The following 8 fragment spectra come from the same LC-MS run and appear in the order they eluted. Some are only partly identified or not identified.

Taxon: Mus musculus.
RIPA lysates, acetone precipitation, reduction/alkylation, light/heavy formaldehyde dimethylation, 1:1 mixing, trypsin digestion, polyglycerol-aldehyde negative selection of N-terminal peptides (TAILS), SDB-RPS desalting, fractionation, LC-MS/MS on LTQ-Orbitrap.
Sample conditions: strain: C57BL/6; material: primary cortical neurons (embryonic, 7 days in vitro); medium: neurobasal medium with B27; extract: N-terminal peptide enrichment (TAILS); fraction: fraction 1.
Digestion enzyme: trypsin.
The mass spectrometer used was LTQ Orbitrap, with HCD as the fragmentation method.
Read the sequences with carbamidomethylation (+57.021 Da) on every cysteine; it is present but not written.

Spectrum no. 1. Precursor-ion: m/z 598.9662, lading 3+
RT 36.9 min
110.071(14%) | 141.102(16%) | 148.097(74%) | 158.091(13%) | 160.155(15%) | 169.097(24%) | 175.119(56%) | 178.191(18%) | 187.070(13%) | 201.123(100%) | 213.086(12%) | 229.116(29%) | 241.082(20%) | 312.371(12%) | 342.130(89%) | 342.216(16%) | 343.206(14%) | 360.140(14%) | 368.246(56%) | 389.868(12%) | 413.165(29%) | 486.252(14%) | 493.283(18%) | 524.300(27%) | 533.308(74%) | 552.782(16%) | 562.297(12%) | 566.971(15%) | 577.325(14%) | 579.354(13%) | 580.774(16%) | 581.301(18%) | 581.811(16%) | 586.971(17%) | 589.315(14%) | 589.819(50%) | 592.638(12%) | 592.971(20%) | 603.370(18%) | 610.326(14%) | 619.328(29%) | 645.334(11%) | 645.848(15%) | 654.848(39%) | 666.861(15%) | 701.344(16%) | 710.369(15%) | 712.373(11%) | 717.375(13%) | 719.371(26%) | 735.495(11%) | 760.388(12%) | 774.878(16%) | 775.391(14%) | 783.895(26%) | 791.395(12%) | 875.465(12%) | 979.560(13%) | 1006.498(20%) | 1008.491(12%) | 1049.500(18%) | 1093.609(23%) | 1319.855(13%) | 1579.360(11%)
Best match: DLEEAGDSGADK[Dimethyl]K[Dimethyl]FTR - probable
Modifications: dimethylation on K12 and dimethylation on K13 | Bond coverage: 8 of 15 | Protein's organism: Mus musculus
Assigned peaks:
201.123 → a2
533.308 → y9++
175.119 → y1
368.246 → y5++
654.848 → y12++
619.328 → y11++
229.116 → b2
524.300 → y9-H2O++
783.895 → y14++
719.371 → y13++
592.971 → precursor-H2O+++
581.811 → y10-H2O++
774.878 → y14-H2O++
710.369 → y13-H2O++
645.848 → y12-H2O++
775.391 → y14-NH3++
610.326 → y11-H2O++
187.070 → internal-AD
579.354 → y4
158.091 → y1-NH3
735.495 → y5

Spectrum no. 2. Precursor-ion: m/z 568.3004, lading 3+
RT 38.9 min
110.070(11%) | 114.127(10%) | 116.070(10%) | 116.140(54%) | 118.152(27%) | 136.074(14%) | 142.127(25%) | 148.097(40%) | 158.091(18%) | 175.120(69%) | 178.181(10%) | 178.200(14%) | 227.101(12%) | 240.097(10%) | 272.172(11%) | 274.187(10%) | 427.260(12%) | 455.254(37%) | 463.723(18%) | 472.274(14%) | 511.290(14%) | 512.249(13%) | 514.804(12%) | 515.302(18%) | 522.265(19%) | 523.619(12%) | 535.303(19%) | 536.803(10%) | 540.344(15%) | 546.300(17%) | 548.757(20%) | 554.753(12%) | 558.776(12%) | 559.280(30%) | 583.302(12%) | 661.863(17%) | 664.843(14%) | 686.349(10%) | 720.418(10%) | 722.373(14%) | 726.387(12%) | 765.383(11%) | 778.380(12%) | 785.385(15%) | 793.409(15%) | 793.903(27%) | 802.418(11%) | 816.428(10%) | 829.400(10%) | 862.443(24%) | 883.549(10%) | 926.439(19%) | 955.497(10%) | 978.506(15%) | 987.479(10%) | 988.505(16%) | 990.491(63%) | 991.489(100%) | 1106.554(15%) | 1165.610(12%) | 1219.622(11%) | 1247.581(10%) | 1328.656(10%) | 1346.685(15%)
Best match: [Dimethyl]-AQQQLEQEFNQK[Dimethyl]R - probable
Modifications: dimethylation on the N-terminus and dimethylation on K12 | Bond coverage: 6 of 12 | Protein's organism: Mus musculus
Assigned peaks:
175.120 → y1
793.903 → y12-NH3++
158.091 → y1-NH3
1106.554 → y8
793.409 → y12-H2O++
726.387 → b6
802.418 → y12++
1219.622 → y9
720.418 → y5

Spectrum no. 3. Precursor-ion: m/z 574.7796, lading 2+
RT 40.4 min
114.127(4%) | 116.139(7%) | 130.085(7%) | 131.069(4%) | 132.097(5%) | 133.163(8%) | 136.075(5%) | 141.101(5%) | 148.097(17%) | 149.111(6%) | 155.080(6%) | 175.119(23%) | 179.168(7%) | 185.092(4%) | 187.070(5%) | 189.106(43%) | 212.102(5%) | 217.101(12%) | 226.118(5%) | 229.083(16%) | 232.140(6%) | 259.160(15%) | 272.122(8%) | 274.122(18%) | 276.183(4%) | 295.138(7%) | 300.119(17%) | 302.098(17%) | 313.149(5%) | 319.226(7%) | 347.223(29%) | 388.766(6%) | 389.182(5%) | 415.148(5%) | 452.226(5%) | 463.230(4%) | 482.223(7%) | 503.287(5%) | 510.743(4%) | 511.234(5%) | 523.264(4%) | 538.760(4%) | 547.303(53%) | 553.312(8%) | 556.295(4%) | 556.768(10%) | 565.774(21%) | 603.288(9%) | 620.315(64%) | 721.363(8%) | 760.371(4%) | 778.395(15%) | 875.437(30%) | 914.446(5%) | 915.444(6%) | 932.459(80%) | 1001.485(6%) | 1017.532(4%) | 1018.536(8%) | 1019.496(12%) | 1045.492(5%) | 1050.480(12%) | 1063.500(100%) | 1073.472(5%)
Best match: [Dimethyl]-GMGPGTPAGYGR - probable
Modifications: dimethylation on the N-terminus | Bond coverage: 9 of 11 | Protein's organism: Mus musculus
Assigned peaks:
1063.500 → y11
932.459 → y10
620.315 → y6
189.106 → a2
875.437 → y9
175.119 → y1
565.774 → precursor-H2O++
274.122 → b3
217.101 → b2
603.288 → y6-NH3
721.363 → y7
232.140 → y2
155.080 → internal-GP
452.226 → y4
1045.492 → y11-H2O
389.182 → internal-PAGY
226.118 → internal-PAG
511.234 → b6-H2O
914.446 → y10-H2O
212.102 → internal-GPG
136.075 → imm Y
313.149 → internal-GPGT
760.371 → y8-H2O
523.264 → y5

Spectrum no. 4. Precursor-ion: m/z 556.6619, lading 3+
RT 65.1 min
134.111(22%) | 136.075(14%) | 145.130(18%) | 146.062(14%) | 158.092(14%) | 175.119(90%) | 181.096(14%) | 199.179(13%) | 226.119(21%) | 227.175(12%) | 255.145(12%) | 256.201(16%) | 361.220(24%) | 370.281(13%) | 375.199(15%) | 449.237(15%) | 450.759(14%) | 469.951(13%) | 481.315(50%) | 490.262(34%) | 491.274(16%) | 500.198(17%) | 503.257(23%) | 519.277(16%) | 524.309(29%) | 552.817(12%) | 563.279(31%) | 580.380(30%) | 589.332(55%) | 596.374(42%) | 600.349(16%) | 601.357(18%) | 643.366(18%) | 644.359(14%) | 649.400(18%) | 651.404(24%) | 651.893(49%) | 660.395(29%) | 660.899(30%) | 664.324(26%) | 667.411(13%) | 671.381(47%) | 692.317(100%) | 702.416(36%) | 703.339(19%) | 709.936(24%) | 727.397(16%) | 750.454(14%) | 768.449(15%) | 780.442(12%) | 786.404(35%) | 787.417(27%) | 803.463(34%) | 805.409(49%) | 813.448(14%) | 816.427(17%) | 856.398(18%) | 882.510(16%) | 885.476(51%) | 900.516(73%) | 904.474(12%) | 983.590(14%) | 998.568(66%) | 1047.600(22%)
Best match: K[Dimethyl]VPQVSTPTLVEVSR - probable
Modifications: dimethylation on K1 | Bond coverage: 11 of 14
Assigned peaks:
175.119 → y1
900.516 → y8
589.332 → y5
481.315 → b4
702.416 → y6
803.463 → y7
490.262 → y4
580.380 → b5
361.220 → y3
649.400 → b6-H2O
256.201 → b2
882.510 → y8-H2O
450.759 → y8++
158.092 → y1-NH3
750.454 → b7-H2O
667.411 → b6

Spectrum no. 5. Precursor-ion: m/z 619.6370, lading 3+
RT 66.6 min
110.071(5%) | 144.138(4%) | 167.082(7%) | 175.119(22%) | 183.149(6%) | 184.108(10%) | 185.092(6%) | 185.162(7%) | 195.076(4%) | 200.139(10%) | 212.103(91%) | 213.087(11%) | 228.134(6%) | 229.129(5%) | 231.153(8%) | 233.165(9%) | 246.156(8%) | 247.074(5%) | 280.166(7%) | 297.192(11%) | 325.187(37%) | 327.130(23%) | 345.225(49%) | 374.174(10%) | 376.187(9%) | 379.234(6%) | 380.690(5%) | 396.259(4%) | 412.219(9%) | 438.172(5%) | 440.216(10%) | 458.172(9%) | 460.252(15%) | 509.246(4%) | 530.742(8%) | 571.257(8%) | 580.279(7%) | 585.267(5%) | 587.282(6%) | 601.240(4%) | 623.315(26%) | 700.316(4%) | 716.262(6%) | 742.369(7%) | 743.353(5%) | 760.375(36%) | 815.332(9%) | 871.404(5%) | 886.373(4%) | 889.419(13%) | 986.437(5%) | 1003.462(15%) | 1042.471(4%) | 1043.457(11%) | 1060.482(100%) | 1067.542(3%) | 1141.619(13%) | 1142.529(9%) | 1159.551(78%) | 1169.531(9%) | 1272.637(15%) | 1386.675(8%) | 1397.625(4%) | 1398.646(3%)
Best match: no confident match

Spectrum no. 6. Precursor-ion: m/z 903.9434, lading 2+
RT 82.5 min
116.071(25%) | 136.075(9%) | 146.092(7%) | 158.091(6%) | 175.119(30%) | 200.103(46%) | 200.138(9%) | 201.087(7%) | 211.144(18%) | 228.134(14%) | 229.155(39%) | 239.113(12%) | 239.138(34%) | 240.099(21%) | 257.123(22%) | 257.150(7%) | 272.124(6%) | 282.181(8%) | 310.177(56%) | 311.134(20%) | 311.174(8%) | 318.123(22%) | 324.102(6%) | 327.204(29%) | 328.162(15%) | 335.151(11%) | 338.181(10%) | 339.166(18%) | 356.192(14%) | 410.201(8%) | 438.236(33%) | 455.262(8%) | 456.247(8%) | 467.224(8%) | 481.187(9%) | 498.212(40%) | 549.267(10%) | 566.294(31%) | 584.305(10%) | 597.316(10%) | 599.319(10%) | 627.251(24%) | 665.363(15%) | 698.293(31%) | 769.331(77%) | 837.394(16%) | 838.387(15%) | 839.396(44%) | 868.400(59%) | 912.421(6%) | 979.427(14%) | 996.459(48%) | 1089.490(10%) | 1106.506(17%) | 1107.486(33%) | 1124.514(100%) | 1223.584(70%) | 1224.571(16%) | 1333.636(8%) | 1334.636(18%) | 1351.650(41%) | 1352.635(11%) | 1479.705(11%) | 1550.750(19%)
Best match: E[Methyl]LAQQVQQVAAEYCR - probable
Modifications: methylation on E1 | Bond coverage: 13 of 14 | Protein's organism: Mus musculus
Assigned peaks:
1124.514 → y9
769.331 → y6
1223.584 → y10
868.400 → y7
310.177 → b3-H2O
996.459 → y8
200.103 → internal-AQ
1351.650 → y11
498.212 → y3
229.155 → a2
239.138 → b2-H2O
1107.486 → y9-NH3
438.236 → b4-H2O
698.293 → y5
566.294 → b5-H2O
175.119 → y1
116.071 → a1
627.251 → y4
318.123 → y2-NH3
257.123 → internal-QQ
1550.750 → y13
1106.506 → y9-H2O
328.162 → internal-AQQ
665.363 → b6-H2O
228.134 → internal-QV
356.192 → internal-QQV
979.427 → y8-NH3
335.151 → y2
1479.705 → y12
584.305 → b5
200.138 → internal-QV-CO
481.187 → y3-NH3
136.075 → imm Y
1333.636 → y11-H2O
455.262 → internal-VQQV
456.247 → b4
201.087 → internal-AE
257.150 → b2
324.102 → internal-YC
158.091 → y1-NH3
272.124 → internal-AAE

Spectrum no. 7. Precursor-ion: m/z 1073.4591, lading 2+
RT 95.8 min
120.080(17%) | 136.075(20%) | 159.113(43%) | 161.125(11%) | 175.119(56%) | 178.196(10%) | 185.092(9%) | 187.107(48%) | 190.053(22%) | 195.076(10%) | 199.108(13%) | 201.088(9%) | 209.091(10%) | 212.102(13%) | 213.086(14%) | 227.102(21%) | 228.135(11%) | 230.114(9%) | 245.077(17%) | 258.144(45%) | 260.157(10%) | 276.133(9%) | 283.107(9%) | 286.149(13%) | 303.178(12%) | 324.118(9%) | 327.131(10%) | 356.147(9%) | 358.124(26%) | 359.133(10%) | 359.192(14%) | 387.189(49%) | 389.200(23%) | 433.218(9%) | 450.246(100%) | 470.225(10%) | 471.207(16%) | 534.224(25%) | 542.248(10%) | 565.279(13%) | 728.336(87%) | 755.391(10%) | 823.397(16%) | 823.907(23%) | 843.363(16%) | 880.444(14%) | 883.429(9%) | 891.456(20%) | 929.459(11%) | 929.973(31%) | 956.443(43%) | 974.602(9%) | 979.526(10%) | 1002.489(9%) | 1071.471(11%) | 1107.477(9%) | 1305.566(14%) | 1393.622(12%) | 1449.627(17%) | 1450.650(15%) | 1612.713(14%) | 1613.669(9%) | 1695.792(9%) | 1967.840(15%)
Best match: [Dimethyl]-SAAEM[Oxidation]YGSSFDLDYDFQR - probable
Modifications: dimethylation on the N-terminus and oxidation on M5 | Bond coverage: 14 of 17 | Protein's organism: Mus musculus
Assigned peaks:
450.246 → y3
728.336 → y5
175.119 → y1
387.189 → b4
187.107 → b2
258.144 → b3
956.443 → y7
159.113 → a2
534.224 → b5
136.075 → imm Y
1449.627 → y12
120.080 → imm F
843.363 → y6
359.192 → a4
1612.713 → y13
1305.566 → y10
565.279 → y4
286.149 → y2-NH3
303.178 → y2
1071.471 → y8
470.225 → b5-CH4SO
201.088 → internal-AE
276.133 → internal-FQ
433.218 → y3-NH3

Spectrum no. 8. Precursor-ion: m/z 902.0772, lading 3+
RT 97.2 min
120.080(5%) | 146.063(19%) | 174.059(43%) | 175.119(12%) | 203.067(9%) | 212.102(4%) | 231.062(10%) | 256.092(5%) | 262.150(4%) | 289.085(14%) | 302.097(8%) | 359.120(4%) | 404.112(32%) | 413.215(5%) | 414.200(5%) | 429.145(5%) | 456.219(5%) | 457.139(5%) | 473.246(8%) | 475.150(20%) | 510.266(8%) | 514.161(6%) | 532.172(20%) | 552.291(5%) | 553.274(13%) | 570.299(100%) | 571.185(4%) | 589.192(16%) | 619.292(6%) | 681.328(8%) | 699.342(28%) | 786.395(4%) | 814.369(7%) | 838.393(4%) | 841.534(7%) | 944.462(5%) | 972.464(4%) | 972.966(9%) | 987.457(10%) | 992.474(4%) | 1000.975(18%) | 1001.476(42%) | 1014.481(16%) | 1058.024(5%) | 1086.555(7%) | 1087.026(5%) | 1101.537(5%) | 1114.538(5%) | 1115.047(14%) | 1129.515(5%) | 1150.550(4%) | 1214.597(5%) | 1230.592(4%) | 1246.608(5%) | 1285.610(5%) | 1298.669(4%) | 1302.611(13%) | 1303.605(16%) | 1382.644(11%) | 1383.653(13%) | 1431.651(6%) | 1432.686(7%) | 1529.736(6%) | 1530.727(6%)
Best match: no confident match